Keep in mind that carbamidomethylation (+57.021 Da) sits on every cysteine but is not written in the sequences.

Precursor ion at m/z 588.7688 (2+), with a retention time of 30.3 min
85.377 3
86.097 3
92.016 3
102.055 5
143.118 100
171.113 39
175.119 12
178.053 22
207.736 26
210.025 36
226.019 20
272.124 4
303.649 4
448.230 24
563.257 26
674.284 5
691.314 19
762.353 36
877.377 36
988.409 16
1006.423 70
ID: AVEDAQDSWR
ID confidence: 0.99
Elemental formula: C49H73N15O19 | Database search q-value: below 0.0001 | Protein: 6-phosphogluconate dehydrogenase, decarboxylating (RAM_02020, A0A9R0NQT7) | Protein positions: 399-408 | Taxon: Amycolatopsis mediterranei | Measured neutral mass: 1175.523 Da | Residues the ladder does not order: A1-V2, S8-W9
Fragment assignments: 175.12 = y1 +R; 448.23 = y3 +SW; 563.26 = y4 +D; 691.31 = y5 +Q; 762.35 = y6 +A; 877.38 = y7 +D; 1006.42 = y8 +E; 171.11 = b2 +AV; 674.28 = y5-NH3; 988.41 = y8-H2O; 143.12 = a2; 102.06 = imm(E)

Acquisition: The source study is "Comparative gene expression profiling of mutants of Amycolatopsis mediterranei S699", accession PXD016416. Species of origin: Amycolatopsis mediterranei S699. The sample: material: cells. The protease here was trypsin. MS/MS acquired on Q Exactive.